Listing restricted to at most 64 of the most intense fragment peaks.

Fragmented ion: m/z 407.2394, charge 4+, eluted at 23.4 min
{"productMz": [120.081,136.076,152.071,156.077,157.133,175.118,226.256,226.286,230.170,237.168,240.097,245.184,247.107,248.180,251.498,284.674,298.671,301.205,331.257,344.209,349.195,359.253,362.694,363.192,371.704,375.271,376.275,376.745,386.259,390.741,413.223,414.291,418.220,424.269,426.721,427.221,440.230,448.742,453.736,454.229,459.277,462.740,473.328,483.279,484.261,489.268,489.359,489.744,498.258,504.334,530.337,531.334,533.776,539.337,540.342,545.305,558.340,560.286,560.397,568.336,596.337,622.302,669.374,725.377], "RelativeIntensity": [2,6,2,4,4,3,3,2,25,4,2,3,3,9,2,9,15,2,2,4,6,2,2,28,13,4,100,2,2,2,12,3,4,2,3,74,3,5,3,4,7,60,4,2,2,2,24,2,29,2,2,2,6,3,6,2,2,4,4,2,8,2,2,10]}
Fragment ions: 376.275 is y1; 489.359 is y2; 245.184 is y2 2+; 560.397 is y3; 301.205 is b1; 459.277 is b3; 596.337 is b4; 298.671 is b4 2+; 725.377 is b5; 363.192 is b5 2+; 427.221 is b6 2+; 462.740 is b7 2+; 498.258 is b8 2+; 533.776 is b9 2+; 359.253 is y1-NH3; 418.220 is b6-H2O 2+; 453.736 is b7-H2O 2+; 454.229 is b7-NH3 2+; 489.744 is b8-NH3 2+; 560.286 is b10-H2O 2+; 568.336 is a4; 230.170 is tag ion
Best match: [TMT6plex]-AASHEQAAAALK[TMT6plex]
Confidence: 0.99
Modified residues: a TMT 6/10/11-plex tag on the N-terminus and a TMT 6/10/11-plex tag on K12; Formula: C65[13C]8H122N18[15N]2O21; Mass error: -1.1 ppm; Matched intensity: 74%; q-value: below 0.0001; Precursor neutral mass: 1624.928 Da

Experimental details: The sample analysed here came from Homo sapiens. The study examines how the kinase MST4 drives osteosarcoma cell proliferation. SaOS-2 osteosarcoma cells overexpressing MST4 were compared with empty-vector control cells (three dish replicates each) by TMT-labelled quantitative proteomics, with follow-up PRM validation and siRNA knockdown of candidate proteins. The sample: strain: SaOS-2; material: osteosarcoma cells; tmt mix: MST4 overexpression and empty vector control, three replicates each. The proteins were cleaved with trypsin. Instrument used: Orbitrap Fusion. Fragmentation used: HCD.